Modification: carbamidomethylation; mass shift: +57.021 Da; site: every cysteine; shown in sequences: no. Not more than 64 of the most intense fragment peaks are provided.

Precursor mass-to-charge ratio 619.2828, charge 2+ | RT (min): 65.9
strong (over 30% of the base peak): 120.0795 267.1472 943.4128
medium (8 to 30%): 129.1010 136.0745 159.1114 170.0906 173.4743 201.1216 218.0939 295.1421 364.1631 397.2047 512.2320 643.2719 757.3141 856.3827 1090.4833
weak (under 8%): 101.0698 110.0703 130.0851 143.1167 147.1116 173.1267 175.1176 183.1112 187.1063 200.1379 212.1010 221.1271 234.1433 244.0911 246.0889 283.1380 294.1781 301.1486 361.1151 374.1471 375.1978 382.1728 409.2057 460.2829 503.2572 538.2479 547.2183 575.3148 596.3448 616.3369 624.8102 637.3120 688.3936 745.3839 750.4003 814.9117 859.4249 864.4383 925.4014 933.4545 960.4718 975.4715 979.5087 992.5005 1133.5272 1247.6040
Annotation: 147.1116 is y1 | 234.1433 is y2 | 397.2047 is y3 | 512.2320 is y4 | 643.2719 is y5 | 757.3141 is y6 | 856.3827 is y7 | 943.4128 is y8 | 1090.4833 is y9 | 295.1421 is b2 | 382.1728 is b3 | 129.1010 is y1-H2O | 130.0851 is y1-NH3 | 925.4014 is y8-H2O | 364.1631 is b3-H2O | 267.1472 is a2 | 159.1114 is internal SV-CO | 187.1063 is internal SV | 218.0939 is internal NM-CO | 246.0889 is internal NM | 283.1380 is internal SVN-H2O | 301.1486 is internal SVN | 361.1151 is internal NMD | 120.0795 is F immonium | 136.0745 is Y immonium
Candidate sequences:
  FFSVNMDYSK 99%
Chemical formula: C57H80N12O17S; Calculated mass: 1236.5485 Da; Intensity explained: 67%; Bond coverage: 9 of 9; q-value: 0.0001; From protein: Cytochrome c oxidase subunit NDUFA4 (ROHU_029229, A0A498LZY1); Measured neutral mass: 1236.551 Da

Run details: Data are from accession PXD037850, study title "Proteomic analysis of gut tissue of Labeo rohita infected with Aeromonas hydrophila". Material from Labeo rohita was analysed. Sample details: material: intestine tissue; treatment: vehicle (PBS injection); time: 48 hours post infection. Enzymatic digestion was performed using trypsin. Instrument = Orbitrap Fusion; fragmentation = HCD.